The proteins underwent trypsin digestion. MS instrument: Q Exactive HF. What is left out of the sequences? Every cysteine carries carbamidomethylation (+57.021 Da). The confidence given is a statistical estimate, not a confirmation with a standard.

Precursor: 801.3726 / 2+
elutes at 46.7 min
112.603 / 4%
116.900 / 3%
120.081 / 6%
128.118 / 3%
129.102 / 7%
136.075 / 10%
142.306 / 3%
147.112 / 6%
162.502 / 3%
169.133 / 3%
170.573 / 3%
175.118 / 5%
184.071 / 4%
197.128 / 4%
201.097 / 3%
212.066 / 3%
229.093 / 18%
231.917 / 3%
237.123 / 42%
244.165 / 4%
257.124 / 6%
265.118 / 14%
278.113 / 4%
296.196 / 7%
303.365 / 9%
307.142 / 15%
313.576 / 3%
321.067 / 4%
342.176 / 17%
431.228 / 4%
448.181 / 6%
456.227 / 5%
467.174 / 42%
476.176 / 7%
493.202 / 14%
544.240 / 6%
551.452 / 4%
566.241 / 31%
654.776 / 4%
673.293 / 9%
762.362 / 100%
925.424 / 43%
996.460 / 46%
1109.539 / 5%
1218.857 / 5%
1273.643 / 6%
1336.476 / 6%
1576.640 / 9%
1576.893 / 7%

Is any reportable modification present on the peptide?
No, none.

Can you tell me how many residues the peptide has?
A total of 13 residues.

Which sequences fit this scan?
TYNNIAYPVVCCK (prob. 99%)

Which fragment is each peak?
y1: 147.11
y2: 307.14
y3: 467.17
y4: 566.24
y6: 762.36
y7: 925.42
y8: 996.46
y9: 1109.54
b2: 265.12
b4: 493.20
y1-H2O: 129.10
b4-NH3: 476.18
a2: 237.12
int PV-CO: 169.13
int PV: 197.13
int NN-CO: 201.10
int NN: 229.09
int YN: 278.11
int PVV: 296.20
int CC: 321.07
int NNI: 342.18
int AYPV: 431.23
int PVVC: 456.23
imm Y: 136.08

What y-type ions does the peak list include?
y1, y2, y3, y4, y6, y7, y8 and y9.

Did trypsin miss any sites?
Count: 0.

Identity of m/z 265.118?
The ion observed at m/z 265.118 is b2. It represents the first 2 residues (TY), charge 1+.